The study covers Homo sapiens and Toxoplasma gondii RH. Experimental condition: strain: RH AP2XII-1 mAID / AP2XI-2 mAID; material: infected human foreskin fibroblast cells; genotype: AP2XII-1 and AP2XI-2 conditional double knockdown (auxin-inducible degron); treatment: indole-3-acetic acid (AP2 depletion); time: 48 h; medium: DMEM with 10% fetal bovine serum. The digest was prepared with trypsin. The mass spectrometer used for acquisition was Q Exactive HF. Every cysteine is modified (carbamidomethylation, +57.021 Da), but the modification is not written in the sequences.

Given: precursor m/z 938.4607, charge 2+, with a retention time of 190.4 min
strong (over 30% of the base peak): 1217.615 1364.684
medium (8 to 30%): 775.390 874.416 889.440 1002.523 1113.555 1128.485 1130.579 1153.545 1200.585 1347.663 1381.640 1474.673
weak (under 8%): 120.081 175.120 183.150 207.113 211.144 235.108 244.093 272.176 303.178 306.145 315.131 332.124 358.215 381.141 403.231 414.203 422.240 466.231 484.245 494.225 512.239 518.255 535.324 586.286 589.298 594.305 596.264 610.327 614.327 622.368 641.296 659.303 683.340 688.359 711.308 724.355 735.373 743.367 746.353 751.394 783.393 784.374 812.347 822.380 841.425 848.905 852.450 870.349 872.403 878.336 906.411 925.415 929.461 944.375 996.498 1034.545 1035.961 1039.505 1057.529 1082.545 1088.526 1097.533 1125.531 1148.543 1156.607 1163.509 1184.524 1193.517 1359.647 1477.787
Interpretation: EGDPLFSQLNSVADVER, firm
Elemental formula: C80H126N22O30
Theoretical neutral mass: 1874.9010 Da
Precursor mass error: +3.1 ppm
Matched intensity: 64%
Residues the ladder does not order: E1-P4, V15-E16
Peak labels: 120.081 [Imm-F], 175.120 [y1], 183.150 [internal PL-28], 207.113 [internal FS-28], 211.144 [internal PL], 235.108 [internal FS], 358.215 [internal PLF], 381.141 [b4-18], 403.231 [y3], 484.245 [a5], 494.225 [b5-18], 512.239 [b5], 518.255 [y4], 589.298 [y5], 641.296 [b6-18], 659.303 [b6], 688.359 [y6], 775.390 [y7], 872.403 [y8-17], 889.440 [y8], 929.461 [p-18^2+], 1002.523 [y9], 1113.555 [y10-17], 1130.579 [y10], 1200.585 [y11-17], 1217.615 [y11], 1347.663 [y12-17], 1364.684 [y12], 1477.787 [y13]